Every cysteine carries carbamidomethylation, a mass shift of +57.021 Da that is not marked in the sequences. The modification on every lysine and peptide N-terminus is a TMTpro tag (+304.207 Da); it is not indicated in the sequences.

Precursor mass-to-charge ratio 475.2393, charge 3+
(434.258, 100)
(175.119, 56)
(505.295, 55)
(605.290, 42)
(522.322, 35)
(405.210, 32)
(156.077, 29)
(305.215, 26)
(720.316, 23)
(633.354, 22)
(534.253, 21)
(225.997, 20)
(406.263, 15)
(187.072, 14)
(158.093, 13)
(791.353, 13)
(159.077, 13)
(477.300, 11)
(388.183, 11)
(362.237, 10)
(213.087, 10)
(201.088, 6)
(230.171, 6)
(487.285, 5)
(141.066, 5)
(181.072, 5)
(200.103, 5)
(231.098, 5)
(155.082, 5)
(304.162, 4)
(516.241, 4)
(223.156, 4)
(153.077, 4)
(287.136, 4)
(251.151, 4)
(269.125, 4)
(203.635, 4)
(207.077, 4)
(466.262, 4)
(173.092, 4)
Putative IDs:
1. EAQADAETER (99%)
Mods: only the fixed ones
Elemental formula: C51[13C]7H95N15[15N]2O24
Monoisotopic mass: 1422.6911 Da
Precursor error: +3.5 ppm
Share of listed intensity explained: 78%
Backbone bonds with an ion: 9 of 9
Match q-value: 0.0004
Protein match: 1-phosphatidylinositol 4,5-bisphosphate phosphodiesterase beta-3 (Plcb3, Q99JE6)
Protein positions: 1047-1056
Measured neutral mass: 1422.696 Da
Stretches of unproven order: none
Explained peaks: y1 +R at 175.12 | y2 +E at 304.16 | y3 +T at 405.21 | y4 +E at 534.25 | y5 +A at 605.29 | y6 +D at 720.32 | y7 +A at 791.35 | b1 +E at 434.26 | b2 +A at 505.30 | b3 +Q at 633.35 | y1-NH3 at 158.09 | y2-NH3 at 287.14 | y3-NH3 at 388.18 | y4-H2O at 516.24 | b2-H2O at 487.29 | a1 at 406.26 | a2 at 477.30 | AD-CO internal at 159.08 | AE-CO internal at 173.09 | AD internal at 187.07 | AQ internal at 200.10 | AE internal at 201.09 | ET-H2O internal at 213.09 | ET internal at 231.10 | tag ion at 305.22

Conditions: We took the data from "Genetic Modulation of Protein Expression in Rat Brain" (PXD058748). Source species: Rattus norvegicus. Recorded for this sample: material: whole brain. The peptides result from digestion with trypsin. Spectra were acquired by HCD fragmentation; the instrument was Orbitrap Fusion.